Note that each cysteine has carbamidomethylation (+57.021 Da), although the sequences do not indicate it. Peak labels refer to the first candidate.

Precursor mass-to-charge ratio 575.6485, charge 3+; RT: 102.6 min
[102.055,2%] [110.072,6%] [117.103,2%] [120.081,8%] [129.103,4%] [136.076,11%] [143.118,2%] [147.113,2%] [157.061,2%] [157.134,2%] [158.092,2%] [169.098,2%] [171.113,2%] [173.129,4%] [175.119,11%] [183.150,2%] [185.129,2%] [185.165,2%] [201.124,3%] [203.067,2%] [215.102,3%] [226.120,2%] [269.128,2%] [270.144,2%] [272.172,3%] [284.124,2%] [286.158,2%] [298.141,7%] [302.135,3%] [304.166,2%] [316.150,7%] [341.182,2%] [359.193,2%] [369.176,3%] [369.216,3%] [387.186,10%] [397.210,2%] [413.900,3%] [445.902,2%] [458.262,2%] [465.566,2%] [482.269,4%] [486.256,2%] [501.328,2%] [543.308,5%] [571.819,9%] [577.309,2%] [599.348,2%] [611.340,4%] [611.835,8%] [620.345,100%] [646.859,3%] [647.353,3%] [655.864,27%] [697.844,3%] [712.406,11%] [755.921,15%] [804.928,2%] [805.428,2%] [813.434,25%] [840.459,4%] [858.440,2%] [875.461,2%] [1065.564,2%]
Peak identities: 175.119: y1; 501.328: y4; 543.308: y10^2; 571.819: y11^2; 620.345: y12^2; 655.864: y13^2; 712.406: y14^2; 755.921: y15^2; 813.434: y16^2; 215.102: b2; 302.135: b3; 486.256: b5; 158.092: y1-17; 858.440: y8-17; 611.340: y12-18^2; 611.835: y12-17^2; 646.859: y13-18^2; 647.353: y13-17^2; 804.928: y16-17^2; 284.124: b3-18; 397.210: b4-18; 458.262: a5; 143.118: internal-GL-28; 157.134: internal-LA-28; 169.098: internal-AP; 171.113: internal-GL; 173.129: internal-SL-28; 185.129: internal-LA; 201.124: internal-SL; 203.067: internal-N[+0.9840]S; 226.120: internal-APG; 298.141: internal-N[+0.9840]SL-18; 316.150: internal-N[+0.9840]SL; 359.193: internal-ISGT; 369.216: internal-SLAP; 387.186: internal-N[+0.9840]SLA; 102.055: Imm-E; 805.428: y16-17^2 13C
Plausible peptides:
1. VN[+0.9840]SLAPGPISGTEGLRR - 99%
Mods: deamidation on N2; Molecular formula: C73H125N23O25; Error: +1.1 ppm; Share of listed intensity explained: 79%; Source protein: Peroxisomal 2,4-dienoyl-CoA reductase [(3E)-enoyl-CoA-producing] (DECR2, Q9NUI1); Residues: 203-219; Organism: Homo sapiens; Observed mass: 1723.924 Da; Order not shown by the fragments: P8-E13, G14-R16

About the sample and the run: The analysed material came from Homo sapiens. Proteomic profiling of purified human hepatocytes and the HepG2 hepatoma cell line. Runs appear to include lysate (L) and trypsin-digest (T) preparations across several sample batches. The sample: method: Q Exactive, LC-MS/MS. Proteins were proteolysed with trypsin. For these spectra the fragmentation method was HCD.